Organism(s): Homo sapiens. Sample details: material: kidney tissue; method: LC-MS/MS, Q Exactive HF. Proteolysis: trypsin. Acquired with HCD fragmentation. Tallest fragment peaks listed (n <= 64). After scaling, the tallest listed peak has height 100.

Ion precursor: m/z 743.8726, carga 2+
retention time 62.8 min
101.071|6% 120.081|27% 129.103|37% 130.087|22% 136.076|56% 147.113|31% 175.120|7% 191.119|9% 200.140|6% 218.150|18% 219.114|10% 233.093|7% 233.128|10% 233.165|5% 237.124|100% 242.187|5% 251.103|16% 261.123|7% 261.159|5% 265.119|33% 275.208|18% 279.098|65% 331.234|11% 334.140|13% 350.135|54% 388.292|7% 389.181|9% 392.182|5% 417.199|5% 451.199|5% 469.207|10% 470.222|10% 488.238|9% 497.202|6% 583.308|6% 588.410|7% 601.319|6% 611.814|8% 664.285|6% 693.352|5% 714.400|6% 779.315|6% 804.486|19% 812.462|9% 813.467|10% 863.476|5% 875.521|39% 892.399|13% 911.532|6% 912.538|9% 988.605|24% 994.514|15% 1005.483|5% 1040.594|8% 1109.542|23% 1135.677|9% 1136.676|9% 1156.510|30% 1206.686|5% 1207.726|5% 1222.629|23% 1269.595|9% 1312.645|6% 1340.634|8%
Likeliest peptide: TYLDMNRFDLAK
Confidence in the match: confident
Mods: none
Monoisotopic mass: 1485.7286 Da
Precursor mass error: +1.4 ppm
Explained intensity: 49%
From protein: Vacuolar protein sorting-associated protein 18 homolog (VPS18, Q9P253)
Neutral mass: 1485.731 Da
Annotation: y1 at 147.113, y2 at 218.150, y3 at 331.234, y7 at 863.476, y8 at 994.514, y9 at 1109.542, y10 at 1222.629, y10(2+) at 611.814, y11(2+) at 693.352, b2 at 265.119, b9 at 1156.510, b10 at 1269.595, b11 at 1340.634, y1-H2O at 129.103, y1-NH3 at 130.087, y2-H2O at 200.140, a2 at 237.124, a11 at 1312.645, int. YLD at 392.182, imm(F) at 120.081, imm(Y) at 136.076